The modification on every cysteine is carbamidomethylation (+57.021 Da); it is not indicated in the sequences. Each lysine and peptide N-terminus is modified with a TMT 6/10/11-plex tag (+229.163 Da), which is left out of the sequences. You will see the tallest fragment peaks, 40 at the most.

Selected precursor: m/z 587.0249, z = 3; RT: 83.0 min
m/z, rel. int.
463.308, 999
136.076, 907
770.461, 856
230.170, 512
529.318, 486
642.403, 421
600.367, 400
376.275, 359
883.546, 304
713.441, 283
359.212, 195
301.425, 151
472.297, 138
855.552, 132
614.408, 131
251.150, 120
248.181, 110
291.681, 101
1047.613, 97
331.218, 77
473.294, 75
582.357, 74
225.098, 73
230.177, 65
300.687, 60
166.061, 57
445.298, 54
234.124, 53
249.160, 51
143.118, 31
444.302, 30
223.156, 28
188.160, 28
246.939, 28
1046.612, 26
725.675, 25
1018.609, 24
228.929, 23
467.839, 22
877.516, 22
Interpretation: ELGIAGLYLHSK
Match confidence: near certain
Modifications: only the fixed ones
Molecular formula: C76[13C]8H137N17[15N]2O21
Precursor mass error: +4.7 ppm
Share of listed intensity explained: 89%
Bond coverage: 11 of 11
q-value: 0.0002
Assigned peaks:
m/z 136.08: Imm-Y
m/z 223.16: int. LH-CO
m/z 225.10: int. HS
m/z 230.17: whole tag
m/z 251.15: int. LH
m/z 291.68: y3-H2O^2+
m/z 300.69: y3^2+
m/z 331.22: a1
m/z 359.21: b1
m/z 376.28: y1
m/z 444.30: a2
m/z 445.30: y2-H2O
m/z 463.31: y2
m/z 472.30: b2
m/z 529.32: b3
m/z 582.36: y3-H2O
m/z 600.37: y3
m/z 614.41: a4
m/z 642.40: b4
m/z 713.44: b5
m/z 770.46: b6
m/z 855.55: a7
m/z 883.55: b7
m/z 1018.61: a8
m/z 1046.61: b8

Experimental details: Sample origin: Mus musculus. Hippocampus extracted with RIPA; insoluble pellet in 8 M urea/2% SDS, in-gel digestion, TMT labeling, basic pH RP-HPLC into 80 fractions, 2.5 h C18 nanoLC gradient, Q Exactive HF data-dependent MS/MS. Recorded for this sample: run type: fraction series; material: hippocampus; time: 12 months of age; extract: RIPA-insoluble fraction (8 M urea, 2% SDS); tmt mix: wild type and N40K transgenic; fraction: 25. The proteins underwent trypsin digestion. Instrument and fragmentation method: Q Exactive HF, HCD.